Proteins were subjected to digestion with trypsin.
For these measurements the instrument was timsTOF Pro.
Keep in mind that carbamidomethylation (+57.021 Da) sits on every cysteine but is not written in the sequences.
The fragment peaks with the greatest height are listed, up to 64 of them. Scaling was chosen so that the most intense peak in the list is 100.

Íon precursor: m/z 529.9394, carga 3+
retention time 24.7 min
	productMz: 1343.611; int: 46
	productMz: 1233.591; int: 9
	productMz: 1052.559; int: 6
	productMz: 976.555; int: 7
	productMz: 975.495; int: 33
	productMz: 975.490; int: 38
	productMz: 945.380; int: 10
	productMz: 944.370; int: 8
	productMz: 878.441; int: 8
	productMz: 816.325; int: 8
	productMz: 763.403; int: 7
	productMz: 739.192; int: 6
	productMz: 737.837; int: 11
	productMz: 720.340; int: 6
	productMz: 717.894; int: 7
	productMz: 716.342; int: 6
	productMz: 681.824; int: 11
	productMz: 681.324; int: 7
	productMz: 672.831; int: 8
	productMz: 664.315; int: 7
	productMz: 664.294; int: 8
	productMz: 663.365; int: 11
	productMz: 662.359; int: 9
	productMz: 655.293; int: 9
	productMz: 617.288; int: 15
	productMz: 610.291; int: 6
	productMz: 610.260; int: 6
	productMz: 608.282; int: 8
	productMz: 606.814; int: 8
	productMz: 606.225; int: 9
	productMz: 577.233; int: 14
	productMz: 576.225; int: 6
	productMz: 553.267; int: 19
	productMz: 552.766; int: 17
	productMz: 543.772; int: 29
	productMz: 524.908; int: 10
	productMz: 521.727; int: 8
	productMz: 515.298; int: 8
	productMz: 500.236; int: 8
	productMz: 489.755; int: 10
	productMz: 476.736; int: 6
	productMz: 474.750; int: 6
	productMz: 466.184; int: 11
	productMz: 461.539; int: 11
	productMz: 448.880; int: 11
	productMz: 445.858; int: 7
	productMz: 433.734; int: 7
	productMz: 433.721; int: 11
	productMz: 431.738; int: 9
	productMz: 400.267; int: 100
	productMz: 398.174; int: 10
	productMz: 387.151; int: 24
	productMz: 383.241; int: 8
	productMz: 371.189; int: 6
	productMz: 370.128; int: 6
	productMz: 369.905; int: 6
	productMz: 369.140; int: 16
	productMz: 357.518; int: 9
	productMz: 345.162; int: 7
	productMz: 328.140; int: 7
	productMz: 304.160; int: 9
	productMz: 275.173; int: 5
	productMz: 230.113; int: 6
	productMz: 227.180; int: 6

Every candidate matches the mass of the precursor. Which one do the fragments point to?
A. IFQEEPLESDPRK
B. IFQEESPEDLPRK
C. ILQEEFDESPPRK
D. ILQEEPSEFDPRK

The answer is D. Match counts for b and y ions: 2 for A, 1 for B, 7 for C and 10 for D.

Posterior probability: 99%
Fragment ions: 400.267 -> y3 | 515.298 -> y4 | 662.359 -> y5 | 878.441 -> y7 | 975.490 -> y8 | 552.766 -> y9²⁺ | 1233.591 -> y10 | 617.288 -> y10²⁺ | 681.324 -> y11²⁺ | 227.180 -> b2 | 383.241 -> y3-NH3 | 543.772 -> y9-H2O²⁺ | 608.282 -> y10-H2O²⁺ | 1343.611 -> y11-H2O | 369.140 -> int. QEE-H2O | 387.151 -> int. QEE | 500.236 -> int. LQEE | 553.267 -> y9²⁺+i | 681.824 -> y11²⁺+i